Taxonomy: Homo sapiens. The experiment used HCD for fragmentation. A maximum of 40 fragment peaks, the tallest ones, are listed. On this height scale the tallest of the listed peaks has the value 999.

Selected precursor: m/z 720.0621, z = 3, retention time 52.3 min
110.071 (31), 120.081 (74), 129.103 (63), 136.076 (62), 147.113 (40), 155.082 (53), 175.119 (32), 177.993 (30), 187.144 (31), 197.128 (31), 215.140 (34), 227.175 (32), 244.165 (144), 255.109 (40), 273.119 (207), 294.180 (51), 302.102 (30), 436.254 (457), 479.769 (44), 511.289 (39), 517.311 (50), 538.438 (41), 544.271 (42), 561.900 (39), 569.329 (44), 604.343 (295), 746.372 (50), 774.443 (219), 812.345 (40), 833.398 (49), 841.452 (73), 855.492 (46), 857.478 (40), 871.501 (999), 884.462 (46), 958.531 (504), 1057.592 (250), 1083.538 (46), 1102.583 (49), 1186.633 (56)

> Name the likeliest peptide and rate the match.
GSQLGTTTLLEVSPGLSTLQR
Confidence in the match: 99%
Other possibilities: none

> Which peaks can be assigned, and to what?
871.50	y8
958.53	y9
436.25	y8^2
604.34	y5
1057.59	y10
774.44	y7
273.12	b3
841.45	b9-H2O
1186.63	y11
155.08	int. PG
517.31	y4
746.37	b8
479.77	y9^2
569.33	int. PGLSTL
544.27	b6
255.11	b3-H2O
215.14	int. TL
227.18	int. LL
175.12	y1
187.14	int. TL-CO
197.13	int. TL-H2O